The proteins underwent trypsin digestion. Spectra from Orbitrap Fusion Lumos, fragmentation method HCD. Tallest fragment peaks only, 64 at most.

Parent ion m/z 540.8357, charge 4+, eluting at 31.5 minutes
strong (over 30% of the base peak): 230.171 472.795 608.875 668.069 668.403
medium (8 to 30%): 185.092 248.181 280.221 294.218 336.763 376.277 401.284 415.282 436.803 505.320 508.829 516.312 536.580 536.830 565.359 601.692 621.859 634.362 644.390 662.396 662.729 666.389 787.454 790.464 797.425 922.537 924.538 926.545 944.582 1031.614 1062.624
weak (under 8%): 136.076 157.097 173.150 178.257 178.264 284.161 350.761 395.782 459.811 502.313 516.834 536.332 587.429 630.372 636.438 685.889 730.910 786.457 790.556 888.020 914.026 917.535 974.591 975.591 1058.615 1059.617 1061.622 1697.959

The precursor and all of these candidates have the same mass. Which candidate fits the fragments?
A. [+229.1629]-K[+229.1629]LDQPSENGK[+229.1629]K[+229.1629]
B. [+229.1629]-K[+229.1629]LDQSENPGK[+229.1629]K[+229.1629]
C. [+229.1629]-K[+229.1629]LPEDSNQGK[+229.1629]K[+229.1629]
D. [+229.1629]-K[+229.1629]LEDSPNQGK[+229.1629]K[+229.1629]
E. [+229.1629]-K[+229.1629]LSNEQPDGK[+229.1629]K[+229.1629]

Choose D, [+229.1629]-K[+229.1629]LEDSPNQGK[+229.1629]K[+229.1629].

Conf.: very high
Peak annotations: {"b4^2+": 472.795, "whole tag": 230.171, "y7^2+": 608.875, "y1": 376.277, "b4": 944.582, "y6^2+": 565.359, "internal-SP": 185.092, "b5^2+": 516.312, "y10^2+": 787.454, "b3^2+": 415.282, "parent-NH3^4+ isotope": 536.830, "parent-NH3^4+": 536.580, "b7^2+": 621.859, "y8^2+": 666.389, "b1^2+": 294.218, "b5": 1031.614, "y3^2+": 395.782, "y5^2+": 516.834, "b2^2+": 350.761, "y9^2+": 730.910, "parent-H2O^4+": 536.332, "y3": 790.556, "b1": 587.429, "y4^2+": 459.811, "internal-SP-CO": 157.097, "b8^2+": 685.889}